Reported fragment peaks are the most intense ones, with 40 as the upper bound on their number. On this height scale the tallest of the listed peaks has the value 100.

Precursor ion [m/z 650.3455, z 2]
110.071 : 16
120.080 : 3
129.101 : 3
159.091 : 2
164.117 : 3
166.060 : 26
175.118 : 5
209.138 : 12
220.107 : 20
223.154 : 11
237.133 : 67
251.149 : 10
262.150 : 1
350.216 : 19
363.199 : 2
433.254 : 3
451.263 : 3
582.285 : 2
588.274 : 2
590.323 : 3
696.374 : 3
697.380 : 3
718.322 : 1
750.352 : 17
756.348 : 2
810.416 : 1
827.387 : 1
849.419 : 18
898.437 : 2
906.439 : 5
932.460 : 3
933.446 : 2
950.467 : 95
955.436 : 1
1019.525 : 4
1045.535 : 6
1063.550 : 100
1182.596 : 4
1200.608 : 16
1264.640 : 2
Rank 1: VHITVC[Carbamidomethyl]NITSR
Estimated probability: 99%
Monoisotopic mass: 1298.6765 Da
Precursor error: -0.0 ppm
Measured neutral mass: 1298.676 Da
Order not fixed by the main ion series: N7-I8
Assigned peaks:
110.071 : 16 = imm(H)
120.080 : 3 = ?
129.101 : 3 = ?
159.091 : 2 = ?
164.117 : 3 = ?
166.060 : 26 = ?
175.118 : 5 = y1
209.138 : 12 = a2
220.107 : 20 = ?
223.154 : 11 = int. HI-CO
237.133 : 67 = b2
251.149 : 10 = int. HI
262.150 : 1 = y2
350.216 : 19 = b3
363.199 : 2 = y3
433.254 : 3 = b4-H2O
451.263 : 3 = b4
582.285 : 2 = ?
588.274 : 2 = ?
590.323 : 3 = y5
696.374 : 3 = ?
697.380 : 3 = ?
718.322 : 1 = ?
750.352 : 17 = y6
756.348 : 2 = ?
810.416 : 1 = ?
827.387 : 1 = ?
849.419 : 18 = y7
898.437 : 2 = ?
906.439 : 5 = ?
932.460 : 3 = y8-H2O
933.446 : 2 = y8-NH3
950.467 : 95 = y8
955.436 : 1 = ?
1019.525 : 4 = ?
1045.535 : 6 = y9-H2O
1063.550 : 100 = y9
1182.596 : 4 = y10-H2O
1200.608 : 16 = y10
1264.640 : 2 = ?

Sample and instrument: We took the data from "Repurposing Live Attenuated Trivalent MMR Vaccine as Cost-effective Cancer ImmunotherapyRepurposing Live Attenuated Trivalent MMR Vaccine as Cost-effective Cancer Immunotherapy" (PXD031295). The sample was sourced from Mus musculus. FFPE tumors deparaffinized with xylene, lysed in SDS, reduced, alkylated, FASP trypsin digestion; nanoLC on CSH C18, 60 min gradient; Orbitrap Exploris 480 DDA, MS1 120,000, HCD MS/MS 15,000. Sample details: strain: Hepa 1-6 syngeneic tumor; material: tumor tissue, formalin-fixed paraffin-embedded. Digestion enzyme: trypsin. These spectra were measured on Orbitrap Exploris 480.